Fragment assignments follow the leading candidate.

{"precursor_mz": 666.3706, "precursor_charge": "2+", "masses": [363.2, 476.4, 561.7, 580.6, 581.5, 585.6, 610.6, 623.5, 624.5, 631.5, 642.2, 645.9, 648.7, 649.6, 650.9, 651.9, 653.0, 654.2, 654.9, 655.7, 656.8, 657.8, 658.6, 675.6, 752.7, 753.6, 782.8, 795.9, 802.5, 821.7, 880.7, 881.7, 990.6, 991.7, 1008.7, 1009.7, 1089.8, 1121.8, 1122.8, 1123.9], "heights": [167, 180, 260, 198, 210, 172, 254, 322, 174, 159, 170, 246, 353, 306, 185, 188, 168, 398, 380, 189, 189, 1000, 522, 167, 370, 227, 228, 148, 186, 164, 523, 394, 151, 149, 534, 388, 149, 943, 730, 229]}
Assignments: y3 363.2, y4 476.4, y9++ 561.7, b5 580.6, y5 623.5, y5 iso1 624.5, precursor-H2O++ 657.8, y6 752.7, y6 iso1 753.6, y7 880.7, y8 1008.7, y8 iso1 1009.7, y9 1121.8, y9 iso1 1122.8
Possible sequences:
  PILQQEFLTSR: 99%
Chemical formula: C60H98N16O18 | Theoretical neutral mass: 1330.7245 Da | Precursor error: +1.6 ppm | Matched intensity: 50% | Organism: Selaginella moellendorffii | Precursor neutral mass: 1330.727 Da | Residues the ladder does not order: P1-I2, T9-R11

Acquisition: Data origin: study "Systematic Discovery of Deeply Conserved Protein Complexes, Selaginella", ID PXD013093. The sample originates from Selaginella moellendorffii. Recorded for this sample: run type: fraction series; material: green tissue; extract: native protein extract, size exclusion chromatography; fraction: SEC fraction 26. Enzymatic digestion was performed using trypsin. Recorded on Orbitrap Fusion Lumos. Fragments were measured at unit resolution, so match them within 0.5 m/z.